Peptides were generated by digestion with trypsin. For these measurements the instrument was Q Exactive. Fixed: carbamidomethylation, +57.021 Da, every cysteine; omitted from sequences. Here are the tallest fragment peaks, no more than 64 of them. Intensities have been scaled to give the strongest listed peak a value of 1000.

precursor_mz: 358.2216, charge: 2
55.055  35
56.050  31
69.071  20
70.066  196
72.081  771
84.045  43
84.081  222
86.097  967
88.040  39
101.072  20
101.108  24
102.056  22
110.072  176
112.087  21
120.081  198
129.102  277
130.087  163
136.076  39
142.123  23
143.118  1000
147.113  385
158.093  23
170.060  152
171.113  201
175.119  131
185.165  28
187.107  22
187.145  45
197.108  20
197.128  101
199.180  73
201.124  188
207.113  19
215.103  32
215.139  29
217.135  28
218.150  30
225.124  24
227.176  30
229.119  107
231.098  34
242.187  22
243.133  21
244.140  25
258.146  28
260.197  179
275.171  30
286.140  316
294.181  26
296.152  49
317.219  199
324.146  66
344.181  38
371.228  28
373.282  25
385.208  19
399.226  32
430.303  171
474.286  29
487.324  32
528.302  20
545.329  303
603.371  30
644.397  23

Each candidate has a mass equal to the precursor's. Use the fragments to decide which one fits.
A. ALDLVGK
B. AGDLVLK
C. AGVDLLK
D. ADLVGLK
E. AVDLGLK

Final answer: E, AVDLGLK.

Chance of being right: 99%
Fragment matches:
  72.081 V immonium
  84.081 K-NH3 immonium
  86.097 L/I immonium
  88.040 D immonium
  101.108 K immonium
  129.102 y1-H2O+
  130.087 y1-NH3+
  143.118 a2+
  147.113 y1+
  171.113 b2+
  187.107 internal-VD-CO
  201.124 internal-DL-CO
  215.103 internal-VD
  229.119 internal-DL
  242.187 y2-H2O+
  258.146 a3+
  260.197 y2+
  286.140 b3+
  317.219 y3+
  371.228 a4+
  385.208 internal-VDLG
  399.226 b4+
  430.303 y4+
  528.302 y5-NH3+
  545.329 y5+
  644.397 y6+